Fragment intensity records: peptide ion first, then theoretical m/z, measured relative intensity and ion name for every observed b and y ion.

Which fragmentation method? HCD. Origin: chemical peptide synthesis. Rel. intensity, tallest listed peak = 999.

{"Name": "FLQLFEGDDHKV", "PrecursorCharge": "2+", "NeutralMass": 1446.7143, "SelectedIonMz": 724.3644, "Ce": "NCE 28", "mz_array": [246.181, 261.160, 383.240, 389.218, 473.717, 498.267, 502.302, 594.288, 649.371, 650.830, 670.315, 778.413, 799.358, 946.427, 1059.510, 1187.569, 1202.548, 1300.653], "intensity_array": [110, 350, 330, 789, 40, 50, 130, 300, 40, 160, 370, 40, 400, 999, 849, 360, 40, 50], "ion": ["y2", "b2", "y3", "b3", "y8^2", "y4", "b4", "y10^2", "b5", "y11^2", "y6", "b6", "y7", "y8", "y9", "y10", "b10", "y11"]}

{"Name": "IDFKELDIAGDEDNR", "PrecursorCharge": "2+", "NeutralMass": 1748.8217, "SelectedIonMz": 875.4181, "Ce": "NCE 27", "mz_array": [289.162, 504.282, 533.231, 633.324, 687.828, 705.280, 746.408, 761.363, 776.317, 818.876, 861.435, 889.401, 974.519, 1004.428, 1045.556, 1117.512, 1246.555, 1461.674], "intensity_array": [266, 67, 133, 266, 200, 333, 200, 999, 533, 133, 266, 400, 200, 400, 133, 400, 400, 67], "ion": ["y2", "b4", "y4", "b5", "y12^2", "y6", "b6", "y13^2", "y7", "y14^2", "b7", "y8", "b8", "y9", "b9", "y10", "y11", "b13"]}

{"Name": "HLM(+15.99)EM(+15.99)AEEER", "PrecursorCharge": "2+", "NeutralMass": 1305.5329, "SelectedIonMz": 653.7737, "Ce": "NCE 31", "mz_array": [175.119, 251.150, 304.162, 398.186, 433.204, 527.228, 562.247, 585.244, 633.284, 674.264, 780.319, 874.343, 909.362, 1003.386, 1056.397, 1132.429, 1169.481], "intensity_array": [160, 999, 250, 50, 90, 60, 40, 110, 110, 40, 80, 60, 190, 90, 450, 10, 140], "ion": ["y1", "b2", "y2", "b3", "y3", "b4", "y4", "y9^2", "y5", "b5", "y6", "b7", "y7", "b8", "y8", "b9", "y9"]}

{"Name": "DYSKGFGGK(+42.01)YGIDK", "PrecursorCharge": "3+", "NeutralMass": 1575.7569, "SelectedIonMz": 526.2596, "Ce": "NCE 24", "mz_array": [147.113, 262.140, 279.098, 298.158, 375.224, 383.211, 411.721, 432.245, 440.232, 491.735, 542.277, 595.309, 606.325, 649.841, 698.314, 731.372, 765.414, 812.357, 822.436, 879.457, 982.463, 1083.547], "intensity_array": [20, 50, 70, 50, 10, 30, 30, 140, 40, 30, 10, 280, 50, 999, 20, 40, 20, 10, 20, 30, 40, 50], "ion": ["y1", "y2", "b2", "y5^2", "y3", "y6^2", "y7^2", "y4", "y8^2", "b9^2", "y10^2", "y5", "y11^2", "y12^2", "b6", "y13^2", "y6", "b8", "y7", "y8", "b9", "y10"]}

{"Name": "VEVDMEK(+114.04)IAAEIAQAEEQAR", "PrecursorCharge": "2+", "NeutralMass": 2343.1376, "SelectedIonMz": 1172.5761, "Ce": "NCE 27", "mz_array": [175.119, 229.118, 246.156, 374.215, 443.214, 503.257, 574.254, 632.300, 703.337, 821.411, 831.396, 885.953, 902.433, 945.435, 951.473, 1015.517, 1058.519, 1129.556, 1144.559, 1200.593, 1215.596, 1286.634, 1329.635, 1399.718, 1442.720, 1513.757, 1641.815, 1712.852], "intensity_array": [70, 80, 50, 70, 60, 100, 50, 160, 310, 70, 250, 60, 559, 270, 120, 370, 519, 220, 400, 150, 569, 999, 160, 440, 140, 70, 160, 40], "ion": ["y1", "b2", "y2", "y3", "b4", "y4", "b5", "y5", "y6", "b14^2", "y7", "y15^2", "y8", "b7", "y16^2", "y9", "b8", "b9", "y10", "b10", "y11", "y12", "b11", "y13", "b12", "b13", "b14", "b15"]}

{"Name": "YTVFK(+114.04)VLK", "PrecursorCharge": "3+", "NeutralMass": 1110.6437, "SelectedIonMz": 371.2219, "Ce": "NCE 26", "mz_array": [147.113, 260.197, 265.118, 359.265, 364.187, 374.739, 424.274, 483.276, 601.403, 748.472, 847.540], "intensity_array": [609, 400, 420, 380, 50, 120, 50, 30, 370, 999, 50], "ion": ["y1", "y2", "b2", "y3", "b3", "y5^2", "y6^2", "b7^2", "y4", "y5", "y6"]}

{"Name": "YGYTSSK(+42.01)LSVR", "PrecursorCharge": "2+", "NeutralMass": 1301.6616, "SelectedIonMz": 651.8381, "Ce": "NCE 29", "mz_array": [175.119, 221.092, 274.187, 361.219, 366.224, 384.155, 409.740, 460.264, 474.303, 485.203, 541.796, 644.409, 731.441, 818.473, 919.521, 1082.584, 1139.605], "intensity_array": [100, 250, 100, 260, 20, 180, 30, 70, 240, 100, 70, 190, 440, 999, 959, 160, 290], "ion": ["y1", "b2", "y2", "y3", "y6^2", "b3", "y7^2", "y8^2", "y4", "b4", "y9^2", "y5", "y6", "y7", "y8", "y9", "y10"]}

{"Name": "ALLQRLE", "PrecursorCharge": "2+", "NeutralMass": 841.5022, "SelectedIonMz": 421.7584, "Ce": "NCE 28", "mz_array": [148.060, 185.128, 298.213, 329.698, 386.240, 417.246, 545.304, 582.372, 658.388, 695.456, 771.472], "intensity_array": [20, 230, 20, 120, 20, 90, 460, 40, 999, 10, 60], "ion": ["y1", "b2", "b3", "y5^2", "y6^2", "y3", "y4", "b5", "y5", "b6", "y6"]}